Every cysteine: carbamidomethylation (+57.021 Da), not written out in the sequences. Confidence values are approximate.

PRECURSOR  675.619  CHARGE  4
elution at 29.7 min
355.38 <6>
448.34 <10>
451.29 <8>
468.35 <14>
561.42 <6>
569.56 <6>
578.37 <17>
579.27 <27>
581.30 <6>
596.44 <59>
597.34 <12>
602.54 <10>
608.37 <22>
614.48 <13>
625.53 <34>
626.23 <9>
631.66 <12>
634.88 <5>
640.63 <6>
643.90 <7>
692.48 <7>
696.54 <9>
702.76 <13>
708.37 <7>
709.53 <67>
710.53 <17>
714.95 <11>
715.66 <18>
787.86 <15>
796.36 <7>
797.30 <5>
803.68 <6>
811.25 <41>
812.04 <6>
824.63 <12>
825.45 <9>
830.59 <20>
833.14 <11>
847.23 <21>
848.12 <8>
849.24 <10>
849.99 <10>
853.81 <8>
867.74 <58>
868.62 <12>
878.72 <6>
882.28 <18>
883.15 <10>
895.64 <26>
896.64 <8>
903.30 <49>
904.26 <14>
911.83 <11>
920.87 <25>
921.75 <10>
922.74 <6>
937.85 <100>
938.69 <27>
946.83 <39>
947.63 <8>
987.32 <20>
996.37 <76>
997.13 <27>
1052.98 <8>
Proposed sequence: K[+8.0142]ALEVFPEFAAAHSNLASVLQQQGK[+8.0142] (confident)
Modified residues: a heavy SILAC label on K1 and a heavy SILAC label on K25
Molecular formula: C109[13C]12H191N29[15N]4O36
Theoretical neutral mass: 2698.4413 Da
Explained intensity: 54%
Bond coverage: 8 of 24
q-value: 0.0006
Order not shown by the fragments: K1-F6, P7-N15, Q22-K25
Peak annotations:
468.35: y4
596.44: y5
709.53: y6
355.38: y6^2
895.64: y8
448.34: y8^2
696.54: b6
811.25: b15^2
867.74: b16^2
903.30: b17^2
946.83: b18^2
996.37: b19^2
1052.98: b20^2
451.29: y4-NH3
578.37: y5-H2O
692.48: y6-NH3
878.72: y8-NH3
937.85: b18-H2O^2
987.32: b19-H2O^2
597.34: y5 iso1
896.64: y8 iso1

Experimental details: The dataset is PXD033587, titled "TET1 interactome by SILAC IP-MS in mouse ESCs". The sample was obtained from Mus musculus. Conditions of this sample: material: embryonic stem cells; silac mix: empty vector IP (light) vs Tet1 FLAG IP (heavy). Protease used: trypsin. Spectra were recorded on LTQ Orbitrap Velos using CID fragmentation. Fragment tolerance: 0.5 m/z.